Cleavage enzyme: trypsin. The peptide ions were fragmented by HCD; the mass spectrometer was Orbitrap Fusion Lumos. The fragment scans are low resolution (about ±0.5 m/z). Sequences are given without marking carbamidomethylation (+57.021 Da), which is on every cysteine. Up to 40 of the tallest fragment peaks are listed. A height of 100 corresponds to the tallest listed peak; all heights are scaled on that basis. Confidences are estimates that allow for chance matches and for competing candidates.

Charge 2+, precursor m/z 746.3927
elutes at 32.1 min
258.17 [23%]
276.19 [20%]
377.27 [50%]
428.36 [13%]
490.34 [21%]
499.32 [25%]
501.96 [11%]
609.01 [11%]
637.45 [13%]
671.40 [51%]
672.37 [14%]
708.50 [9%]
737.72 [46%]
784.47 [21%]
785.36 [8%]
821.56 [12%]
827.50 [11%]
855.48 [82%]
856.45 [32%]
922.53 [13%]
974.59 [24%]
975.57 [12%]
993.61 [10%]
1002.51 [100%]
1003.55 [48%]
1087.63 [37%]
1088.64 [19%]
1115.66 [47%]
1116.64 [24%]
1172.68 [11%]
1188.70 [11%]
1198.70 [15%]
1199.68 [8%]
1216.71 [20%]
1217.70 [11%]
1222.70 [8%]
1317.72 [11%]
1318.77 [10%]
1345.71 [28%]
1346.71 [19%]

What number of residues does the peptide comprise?
13 amino acid residues.

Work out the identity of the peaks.
b9: 1002.51
b8: 855.48
b6: 671.40
y3: 377.27
b9 M+1: 1003.55
b10: 1115.66
parent-H2O++: 737.72
a10: 1087.63
b8 M+1: 856.45
b12: 1345.71
b4: 499.32
a9: 974.59
b10 M+1: 1116.64
y2-H2O: 258.17
b7: 784.47
y4: 490.34
b11: 1216.71
y2: 276.19
b12 M+1: 1346.71
b11-H2O: 1198.70
b6 M+1: 672.37
b8++: 428.36
y5: 637.45
y7: 821.56
a12: 1317.72
b11 M+1: 1217.70
b9++: 501.96
a11: 1188.70
a8: 827.50
b11++: 609.01
y9: 993.61
y6: 708.50
b7 M+1: 785.36
y11: 1222.70

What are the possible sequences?
IRNDGDIAFLTEK
Confidence in the match: 99%

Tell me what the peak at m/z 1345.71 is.
The ion b12 accounts for m/z 1345.71: the first 12 residues (IRNDGDIAFLTE), charge 1+.

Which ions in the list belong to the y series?
y2, y3, y4, y5, y6, y7, y9 and y11.